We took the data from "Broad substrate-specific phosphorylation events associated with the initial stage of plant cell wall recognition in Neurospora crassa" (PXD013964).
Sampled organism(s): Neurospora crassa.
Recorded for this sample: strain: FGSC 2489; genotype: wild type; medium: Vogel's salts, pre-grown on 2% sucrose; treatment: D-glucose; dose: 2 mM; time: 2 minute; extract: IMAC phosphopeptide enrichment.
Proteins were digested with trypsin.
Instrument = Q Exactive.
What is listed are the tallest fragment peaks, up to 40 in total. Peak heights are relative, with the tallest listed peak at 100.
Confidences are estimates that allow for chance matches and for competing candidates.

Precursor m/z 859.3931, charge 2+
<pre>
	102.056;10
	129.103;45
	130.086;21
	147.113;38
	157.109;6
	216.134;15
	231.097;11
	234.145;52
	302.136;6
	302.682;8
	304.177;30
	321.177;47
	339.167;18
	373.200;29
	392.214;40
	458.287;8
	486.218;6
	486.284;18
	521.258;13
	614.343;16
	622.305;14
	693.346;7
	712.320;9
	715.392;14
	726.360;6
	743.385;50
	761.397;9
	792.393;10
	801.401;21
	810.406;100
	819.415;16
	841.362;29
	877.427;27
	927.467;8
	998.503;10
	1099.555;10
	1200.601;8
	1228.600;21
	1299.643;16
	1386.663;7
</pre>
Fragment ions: y(1) +K 147.113 | y(2) +S 234.145 | y(3) +S 321.177 | y(4) +A 392.214 | y(5) +E 521.258 | y(6) +T 622.305 | y(7) +A 693.346 | y(9) +PS 877.427 | b(2) +RF 304.177 | b(5) +S(ph)IQ 712.320 | b(6) +E 841.362 | y(1)-H2O 129.103 | y(1)-NH3 130.086 | y(2)-H2O 216.134 | b(3)-H3PO4 373.200 | b(4)-H3PO4 486.284 | b(5)-H3PO4 614.343 | b(6)-H3PO4 743.385 | b(8)-H3PO4 927.467 | b(9)-H3PO4 998.503 | b(10)-H3PO4 1099.555 | b(11)-H3PO4 1228.600 | b(12)-H3PO4 1299.643 | b(13)-H3PO4 1386.663 | precursor-H3PO4^2 810.406 | int TE 231.097 | int ATE 302.136 | int PSATE 486.218 | Imm-E 102.056
ID: RFS(ph)IQEPSATEASSK
Confidence in the match: 99%
PTMs: phosphorylation on S3
Formula: C69H113N20O29P
Calculated monoisotopic mass: 1716.7720 Da
Mass error: -0.2 ppm
Share of listed intensity explained: 85%
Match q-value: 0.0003